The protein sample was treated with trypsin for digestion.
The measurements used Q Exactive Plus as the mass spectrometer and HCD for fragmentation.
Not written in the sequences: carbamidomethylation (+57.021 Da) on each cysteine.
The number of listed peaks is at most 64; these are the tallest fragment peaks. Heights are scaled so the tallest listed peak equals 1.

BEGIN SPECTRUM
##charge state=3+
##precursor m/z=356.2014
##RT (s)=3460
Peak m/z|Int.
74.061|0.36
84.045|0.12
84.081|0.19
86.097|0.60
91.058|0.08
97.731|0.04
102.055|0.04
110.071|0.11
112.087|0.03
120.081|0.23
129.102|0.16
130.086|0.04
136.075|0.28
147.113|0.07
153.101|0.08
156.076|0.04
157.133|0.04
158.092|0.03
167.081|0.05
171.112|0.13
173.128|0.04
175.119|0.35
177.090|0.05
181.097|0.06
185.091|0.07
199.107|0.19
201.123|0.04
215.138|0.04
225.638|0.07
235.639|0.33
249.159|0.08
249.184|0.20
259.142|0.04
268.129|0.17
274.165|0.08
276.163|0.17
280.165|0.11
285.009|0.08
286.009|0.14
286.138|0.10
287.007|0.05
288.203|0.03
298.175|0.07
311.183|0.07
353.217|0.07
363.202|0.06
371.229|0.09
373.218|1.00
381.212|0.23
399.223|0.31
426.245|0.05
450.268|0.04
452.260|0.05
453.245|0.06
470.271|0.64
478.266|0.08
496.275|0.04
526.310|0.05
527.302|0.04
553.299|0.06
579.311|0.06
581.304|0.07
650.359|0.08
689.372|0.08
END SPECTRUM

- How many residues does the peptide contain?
  Its length is 10 residues.

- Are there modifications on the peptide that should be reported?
  Negative.

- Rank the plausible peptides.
  TPSLPTPPTR
ID confidence: firm

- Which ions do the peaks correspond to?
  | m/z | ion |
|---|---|
| 74.061 | a1 |
| 86.097 | imm(L/I) |
| 112.087 | imm(R-17) |
| 158.092 | y1-17 |
| 167.081 | internal PS-18 |
| 171.112 | a2 |
| 173.128 | internal SL-28 |
| 175.119 | y1 |
| 181.097 | b2-18 |
| 185.091 | internal PS |
| 199.107 | b2 |
| 201.123 | internal SL |
| 235.639 | y4^2+ |
| 259.142 | y2-17 |
| 268.129 | b3-18 |
| 276.163 | y2 |
| 280.165 | internal PSL-18 |
| 286.138 | b3 |
| 298.175 | internal PSL |
| 371.229 | a4 |
| 373.218 | y3 |
| 381.212 | b4-18 |
| 399.223 | b4 |
| 452.260 | y4-18 |
| 453.245 | y4-17 |
| 470.271 | y4 |
| 478.266 | b5-18 |
| 496.275 | b5 |
| 579.311 | b6-18 |
| 650.359 | y6-18 |

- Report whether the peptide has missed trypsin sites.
  No missed cleavages.

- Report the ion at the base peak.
  Peak m/z 373.218 -> y3: the last 3 residues (PTR), charge 1+.

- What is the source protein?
  Microtubule-associated protein tau (Mapt, P10637), residues 504 to 513.

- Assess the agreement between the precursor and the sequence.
  The error is +0.5 ppm relative to the theoretical m/z of 356.2012.